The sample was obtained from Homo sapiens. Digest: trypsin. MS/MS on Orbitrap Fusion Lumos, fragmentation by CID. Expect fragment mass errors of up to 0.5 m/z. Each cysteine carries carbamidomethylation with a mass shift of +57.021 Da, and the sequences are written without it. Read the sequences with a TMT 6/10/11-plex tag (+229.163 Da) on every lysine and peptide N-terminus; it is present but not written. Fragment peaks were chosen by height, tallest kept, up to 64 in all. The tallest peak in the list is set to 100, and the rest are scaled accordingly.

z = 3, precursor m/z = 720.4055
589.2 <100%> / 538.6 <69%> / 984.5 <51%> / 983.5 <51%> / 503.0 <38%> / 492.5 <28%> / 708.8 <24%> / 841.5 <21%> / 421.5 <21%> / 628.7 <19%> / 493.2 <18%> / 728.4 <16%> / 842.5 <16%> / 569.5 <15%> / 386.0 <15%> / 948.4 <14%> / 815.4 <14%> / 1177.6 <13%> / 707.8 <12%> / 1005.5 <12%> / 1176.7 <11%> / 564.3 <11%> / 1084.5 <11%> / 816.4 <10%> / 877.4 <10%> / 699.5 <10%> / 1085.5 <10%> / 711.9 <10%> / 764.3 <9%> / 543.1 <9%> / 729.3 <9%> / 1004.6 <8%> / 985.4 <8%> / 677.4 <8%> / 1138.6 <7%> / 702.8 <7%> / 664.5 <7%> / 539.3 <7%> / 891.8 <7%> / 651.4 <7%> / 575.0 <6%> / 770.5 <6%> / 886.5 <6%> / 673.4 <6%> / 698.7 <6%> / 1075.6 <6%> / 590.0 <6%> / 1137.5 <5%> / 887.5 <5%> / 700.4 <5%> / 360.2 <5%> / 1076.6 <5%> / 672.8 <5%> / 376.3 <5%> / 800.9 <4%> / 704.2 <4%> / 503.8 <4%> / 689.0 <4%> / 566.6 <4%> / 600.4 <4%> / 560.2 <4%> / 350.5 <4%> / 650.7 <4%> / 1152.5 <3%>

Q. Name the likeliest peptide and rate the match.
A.
  VLSAVAAYATPASPASLGQR, 0.99

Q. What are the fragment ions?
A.
360.2 → y3
421.5 → b7++
492.5 → y10++
503.0 → b8++
538.6 → b9++
543.1 → y11++
560.2 → y5
569.5 → y12-H2O++
589.2 → b10++
600.4 → b4
672.8 → b12++
699.5 → b5
700.4 → b5 M+1
728.4 → y7
729.3 → y7 M+1
770.5 → b6
815.4 → y8
841.5 → b7
886.5 → y9
983.5 → y10
984.5 → b19-H2O++
1004.6 → b8
1075.6 → b9
1084.5 → y11
1138.6 → y12-NH3
1176.7 → b10

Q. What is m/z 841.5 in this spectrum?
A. m/z 841.5 is identified as b7, representing the first 7 residues (VLSAVAA), charge 1+.